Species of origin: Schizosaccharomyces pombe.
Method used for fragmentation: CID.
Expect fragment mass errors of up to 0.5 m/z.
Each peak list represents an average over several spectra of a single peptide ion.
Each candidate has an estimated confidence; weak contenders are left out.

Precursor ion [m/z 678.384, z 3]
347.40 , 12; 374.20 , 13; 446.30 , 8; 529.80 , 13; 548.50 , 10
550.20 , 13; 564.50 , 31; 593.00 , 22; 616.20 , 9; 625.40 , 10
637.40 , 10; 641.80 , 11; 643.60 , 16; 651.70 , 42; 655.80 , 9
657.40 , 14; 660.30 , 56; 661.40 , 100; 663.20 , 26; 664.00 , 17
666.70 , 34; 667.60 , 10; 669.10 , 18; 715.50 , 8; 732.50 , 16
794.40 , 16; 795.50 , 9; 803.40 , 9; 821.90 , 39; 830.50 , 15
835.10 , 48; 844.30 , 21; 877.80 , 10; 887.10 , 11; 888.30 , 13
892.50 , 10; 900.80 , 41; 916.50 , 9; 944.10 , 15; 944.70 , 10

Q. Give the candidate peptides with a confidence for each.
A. M[Oxidation]LLPIIM[Oxidation]LTSGVANTVLSK
Probability: 99%

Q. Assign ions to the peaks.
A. y3 (347.40), b3 (374.20), y4 (446.30), b9²⁺ or y11-H2O²⁺ (529.80), b10-H2O²⁺ (564.50), b11-H2O²⁺ (593.00), b12²⁺ (651.70), y6 (661.40), y13²⁺ (669.10), y7 (732.50), b15²⁺ (794.40), y16²⁺ (830.50), b16-H2O²⁺ (835.10), b16²⁺ or b7 (844.30), y17²⁺ (887.10), b17²⁺ (900.80)

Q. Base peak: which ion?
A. m/z 661.40 corresponds to y6, i.e. the last 6 residues (NTVLSK), charge 1+.

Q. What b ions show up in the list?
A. b3, b12, b15 and b17.